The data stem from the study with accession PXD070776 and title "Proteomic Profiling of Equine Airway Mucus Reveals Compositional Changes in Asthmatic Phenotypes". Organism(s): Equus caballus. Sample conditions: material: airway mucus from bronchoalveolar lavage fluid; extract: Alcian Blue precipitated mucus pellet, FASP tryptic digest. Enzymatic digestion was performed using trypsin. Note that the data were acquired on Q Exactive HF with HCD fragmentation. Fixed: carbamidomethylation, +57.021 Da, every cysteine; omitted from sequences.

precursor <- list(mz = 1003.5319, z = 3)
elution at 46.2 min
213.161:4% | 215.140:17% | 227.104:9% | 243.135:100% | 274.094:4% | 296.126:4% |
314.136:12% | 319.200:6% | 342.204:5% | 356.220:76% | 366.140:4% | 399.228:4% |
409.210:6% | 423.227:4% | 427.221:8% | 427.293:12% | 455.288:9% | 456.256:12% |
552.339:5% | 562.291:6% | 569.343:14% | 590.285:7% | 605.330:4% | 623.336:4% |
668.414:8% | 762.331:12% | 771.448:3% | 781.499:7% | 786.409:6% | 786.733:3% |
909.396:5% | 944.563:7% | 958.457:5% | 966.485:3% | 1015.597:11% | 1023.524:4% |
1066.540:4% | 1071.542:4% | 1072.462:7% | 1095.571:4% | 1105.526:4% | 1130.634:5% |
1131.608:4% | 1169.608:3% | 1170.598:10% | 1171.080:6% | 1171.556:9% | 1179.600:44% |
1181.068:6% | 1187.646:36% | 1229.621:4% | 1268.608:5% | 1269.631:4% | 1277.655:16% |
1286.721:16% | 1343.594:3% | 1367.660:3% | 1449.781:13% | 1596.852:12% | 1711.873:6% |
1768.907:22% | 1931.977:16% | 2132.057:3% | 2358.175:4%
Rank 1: LELVPVPESLYGDFYVGDAYLVLHTAK
Assignment confidence: confident, 99%
Modifications: none
Elemental formula: C143H214N30O41
Calculated mass: 3007.5583 Da
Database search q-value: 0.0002
Source protein: Scinderin (SCIN, A0A3Q2KS36)
Position in protein: 27-53
Protein's organism: Equus caballus
Assigned peaks:
213.161:4% (int LV) | 215.140:17% (a2) | 227.104:9% (int PE) | 243.135:100% (b2) | 274.094:4% (none) | 296.126:4% (int PES-18) |
314.136:12% (int PES) | 319.200:6% (y3) | 342.204:5% (int ELV) | 356.220:76% (b3) | 366.140:4% (none) | 399.228:4% (none) |
409.210:6% (none) | 423.227:4% (int PVPE) | 427.221:8% (int PESL) | 427.293:12% (a4) | 455.288:9% (b4) | 456.256:12% (y4) |
552.339:5% (b5) | 562.291:6% (none) | 569.343:14% (y5) | 590.285:7% (int PESLY) | 605.330:4% (none) | 623.336:4% (none) |
668.414:8% (y6) | 762.331:12% (none) | 771.448:3% (none) | 781.499:7% (y7) | 786.409:6% (none) | 786.733:3% (none) |
909.396:5% (none) | 944.563:7% (y8) | 958.457:5% (none) | 966.485:3% (y17^2) | 1015.597:11% (y9) | 1023.524:4% (none) |
1066.540:4% (y19^2) | 1071.542:4% (none) | 1072.462:7% (none) | 1095.571:4% (none) | 1105.526:4% (none) | 1130.634:5% (y10) |
1131.608:4% (none) | 1169.608:3% (none) | 1170.598:10% (y21-18^2) | 1171.080:6% (y21-17^2) | 1171.556:9% (none) | 1179.600:44% (y21^2) |
1181.068:6% (none) | 1187.646:36% (y11) | 1229.621:4% (none) | 1268.608:5% (none) | 1269.631:4% (none) | 1277.655:16% (y23^2) |
1286.721:16% (y12) | 1343.594:3% (none) | 1367.660:3% (none) | 1449.781:13% (y13) | 1596.852:12% (y14) | 1711.873:6% (y15) |
1768.907:22% (y16) | 1931.977:16% (y17) | 2132.057:3% (y19) | 2358.175:4% (y21)